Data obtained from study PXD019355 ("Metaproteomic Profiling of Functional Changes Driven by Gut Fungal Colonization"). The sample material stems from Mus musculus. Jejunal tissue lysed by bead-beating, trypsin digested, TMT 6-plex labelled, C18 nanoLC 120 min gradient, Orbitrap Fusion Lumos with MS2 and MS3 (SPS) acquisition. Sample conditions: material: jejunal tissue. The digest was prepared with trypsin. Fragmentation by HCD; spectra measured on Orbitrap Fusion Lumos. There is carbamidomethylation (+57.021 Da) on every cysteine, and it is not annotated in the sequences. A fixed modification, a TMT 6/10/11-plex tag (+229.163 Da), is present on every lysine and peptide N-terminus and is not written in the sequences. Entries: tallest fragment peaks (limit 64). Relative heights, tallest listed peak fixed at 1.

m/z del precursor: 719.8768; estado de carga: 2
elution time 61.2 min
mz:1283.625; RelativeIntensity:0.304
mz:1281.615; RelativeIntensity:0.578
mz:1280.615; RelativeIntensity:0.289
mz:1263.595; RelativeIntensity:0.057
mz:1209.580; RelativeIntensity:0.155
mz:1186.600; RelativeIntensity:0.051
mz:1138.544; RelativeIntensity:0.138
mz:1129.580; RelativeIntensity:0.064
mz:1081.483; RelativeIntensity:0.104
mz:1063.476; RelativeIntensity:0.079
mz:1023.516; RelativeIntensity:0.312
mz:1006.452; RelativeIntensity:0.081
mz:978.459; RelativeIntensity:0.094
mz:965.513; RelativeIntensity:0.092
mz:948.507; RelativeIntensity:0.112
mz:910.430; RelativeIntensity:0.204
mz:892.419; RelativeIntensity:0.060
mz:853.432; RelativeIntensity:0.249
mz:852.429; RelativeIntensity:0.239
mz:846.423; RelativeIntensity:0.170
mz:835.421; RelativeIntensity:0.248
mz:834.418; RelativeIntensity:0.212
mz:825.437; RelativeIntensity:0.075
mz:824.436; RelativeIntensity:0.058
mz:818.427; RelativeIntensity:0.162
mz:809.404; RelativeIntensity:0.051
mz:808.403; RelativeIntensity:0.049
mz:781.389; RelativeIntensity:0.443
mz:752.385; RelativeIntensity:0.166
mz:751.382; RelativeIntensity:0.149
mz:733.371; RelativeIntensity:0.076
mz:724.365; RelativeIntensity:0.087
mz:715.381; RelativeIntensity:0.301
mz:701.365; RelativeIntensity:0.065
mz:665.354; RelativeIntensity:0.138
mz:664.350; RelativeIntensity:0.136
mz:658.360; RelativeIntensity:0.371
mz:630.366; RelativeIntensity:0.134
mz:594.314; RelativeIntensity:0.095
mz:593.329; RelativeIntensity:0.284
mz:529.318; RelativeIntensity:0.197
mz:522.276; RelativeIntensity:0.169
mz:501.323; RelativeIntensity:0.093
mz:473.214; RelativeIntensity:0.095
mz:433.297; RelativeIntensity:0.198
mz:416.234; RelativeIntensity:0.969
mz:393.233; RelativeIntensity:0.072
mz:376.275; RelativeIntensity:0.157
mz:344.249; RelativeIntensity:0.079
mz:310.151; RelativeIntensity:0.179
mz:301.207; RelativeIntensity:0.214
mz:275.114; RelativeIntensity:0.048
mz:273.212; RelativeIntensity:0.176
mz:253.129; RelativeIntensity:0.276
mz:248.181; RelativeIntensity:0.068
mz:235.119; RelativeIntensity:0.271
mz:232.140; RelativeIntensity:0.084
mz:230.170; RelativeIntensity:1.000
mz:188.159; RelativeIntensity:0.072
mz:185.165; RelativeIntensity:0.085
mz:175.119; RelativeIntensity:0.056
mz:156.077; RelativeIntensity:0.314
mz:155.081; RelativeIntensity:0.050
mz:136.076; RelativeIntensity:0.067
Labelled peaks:
230.170	tag ion
416.234	b2
781.389	y5
658.360	b4
1023.516	y7
715.381	b5
593.329	y3
301.207	b1
910.430	y6
433.297	y2
529.318	b3
273.212	a1
846.423	b6
818.427	a6
376.275	y1
1138.544	y8
630.366	a4
978.459	a7
501.323	a3
724.365	y4
1006.452	b7
1063.476	b8
892.419	y6-H2O
Likeliest peptide: ADLEGMCGK (99%)
Molecular formula: C54[13C]8H105N13[15N]2O19S2
Calculated mass: 1437.7362 Da
Precursor error: +2.0 ppm
Share of listed intensity explained: 51%
Bond coverage: 8 of 8
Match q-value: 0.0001
Protein match: Xanthine dehydrogenase/oxidase (Xdh, Q00519)
Observed mass: 1437.739 Da